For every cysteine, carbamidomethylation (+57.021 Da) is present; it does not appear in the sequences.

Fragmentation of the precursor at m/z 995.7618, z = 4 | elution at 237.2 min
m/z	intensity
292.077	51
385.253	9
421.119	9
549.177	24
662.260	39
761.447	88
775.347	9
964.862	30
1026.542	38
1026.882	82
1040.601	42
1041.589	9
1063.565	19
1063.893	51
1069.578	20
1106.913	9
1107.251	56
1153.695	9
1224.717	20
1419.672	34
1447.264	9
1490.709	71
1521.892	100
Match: MCEQLLQGGAPGLHFYTLNQAEPSLAIWNNLKLPR (confidence 0.90)
Modifications: only the fixed ones | Formula: C179H279N49O50S2 | Mass error: -1.4 ppm | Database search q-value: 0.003 | Taxon: Pseudomonas putida | Observed mass: 3979.018 Da
Peak assignments: 292.08 b2, 385.25 y3, 421.12 b3, 549.18 b4, 662.26 b5, 761.45 y13²⁺, 775.35 b6, 964.86 y25³⁺, 1026.54 y28³⁺, 1026.88 y28³⁺+i, 1040.60 y8, 1106.91 y30³⁺, 1153.70 y9, 1224.72 y10, 1521.89 y13

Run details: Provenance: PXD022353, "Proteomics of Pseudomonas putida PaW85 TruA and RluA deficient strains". The sample under study is from Pseudomonas putida KT2440. Conditions of this sample: strain: PaW85 (KT2440 isogenic); material: whole cells; genotype: truA deletion; medium: M9 glucose + casamino acids; time: mid-log phase. Protease: trypsin. Note that the instrument was LTQ Orbitrap XL.